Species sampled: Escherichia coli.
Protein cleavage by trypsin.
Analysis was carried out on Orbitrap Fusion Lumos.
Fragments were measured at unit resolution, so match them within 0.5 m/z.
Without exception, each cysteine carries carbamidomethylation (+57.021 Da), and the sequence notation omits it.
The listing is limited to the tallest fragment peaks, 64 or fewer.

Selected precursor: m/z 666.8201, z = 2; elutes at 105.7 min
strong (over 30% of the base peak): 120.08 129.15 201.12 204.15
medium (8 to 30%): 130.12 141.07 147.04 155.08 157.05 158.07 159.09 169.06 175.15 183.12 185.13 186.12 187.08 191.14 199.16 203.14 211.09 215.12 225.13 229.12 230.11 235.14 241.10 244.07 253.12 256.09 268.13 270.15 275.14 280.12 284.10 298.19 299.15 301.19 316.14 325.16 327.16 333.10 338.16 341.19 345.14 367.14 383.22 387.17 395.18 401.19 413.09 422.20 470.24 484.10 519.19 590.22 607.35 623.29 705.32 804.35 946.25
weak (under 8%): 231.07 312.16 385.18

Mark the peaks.
175.15 is y1, 519.19 is y4, 705.32 is y5, 804.35 is y6, 229.12 is b2, 157.05 is y1-H2O, 158.07 is y1-NH3, 401.19 is y3-NH3, 211.09 is b2-H2O, 201.12 is a2, 316.14 is a3, 159.09 is immonium W

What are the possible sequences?
LDDNAVWTGWR - very high, 99%

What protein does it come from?
5-oxoprolinase subunit C (pxpC, P75745), residues 81 to 91.

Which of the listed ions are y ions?
y1, y4, y5 and y6.

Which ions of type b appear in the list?
b2.

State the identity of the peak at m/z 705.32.
m/z 705.32 is identified as y5, representing the last 5 residues (WTGWR), charge 1+.